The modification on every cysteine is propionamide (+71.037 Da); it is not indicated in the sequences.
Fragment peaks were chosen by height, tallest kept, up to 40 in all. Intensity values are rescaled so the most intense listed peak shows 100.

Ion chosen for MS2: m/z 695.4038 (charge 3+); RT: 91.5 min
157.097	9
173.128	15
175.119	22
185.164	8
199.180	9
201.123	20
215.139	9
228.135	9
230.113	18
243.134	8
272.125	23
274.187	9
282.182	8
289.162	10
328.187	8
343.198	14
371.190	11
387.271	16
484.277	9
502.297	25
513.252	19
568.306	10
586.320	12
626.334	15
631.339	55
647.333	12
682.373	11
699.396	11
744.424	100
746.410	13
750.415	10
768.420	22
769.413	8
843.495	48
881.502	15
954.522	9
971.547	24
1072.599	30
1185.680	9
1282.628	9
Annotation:
175.119 → y1
274.187 → y2
387.271 → y3
502.297 → y4
631.339 → y5
744.424 → y6
843.495 → y7
971.547 → y8
1072.599 → y9
1185.680 → y10
586.320 → b6
699.396 → b7
954.522 → y8-NH3
568.306 → b6-H2O
682.373 → b7-NH3
768.420 → b8-H2O
769.413 → b8-NH3
881.502 → b9-H2O
173.128 → int. TV-CO
201.123 → int. TV
215.139 → int. LT
228.135 → int. QV
230.113 → int. TQ
243.134 → int. IE
328.187 → int. DLV
343.198 → int. LTQ
Sequence: IGNTTVISILTQVIEDLVR
ID confidence: high, 99%
Precursor mass error: +0.3 ppm | Intensity explained: 76% | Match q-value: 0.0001 | Protein: All trans-polyprenyl-diphosphate synthase PDSS1 (PDSS1, A0AAA9TV23) | Position in protein: 228-246 | Protein's organism: Bos taurus | Observed mass: 2083.190 Da | Order not fixed by the main ion series: I1-V6, S8-I9

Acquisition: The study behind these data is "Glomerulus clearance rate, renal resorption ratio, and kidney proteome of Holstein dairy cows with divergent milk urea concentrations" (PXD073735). The sample was taken from Bos taurus. Experimental condition: strain: German Holstein; material: kidney cortex and medulla; medium: total mixed ration, 15% crude protein. Proteolytic enzyme: trypsin. Instrument | Q Exactive HF.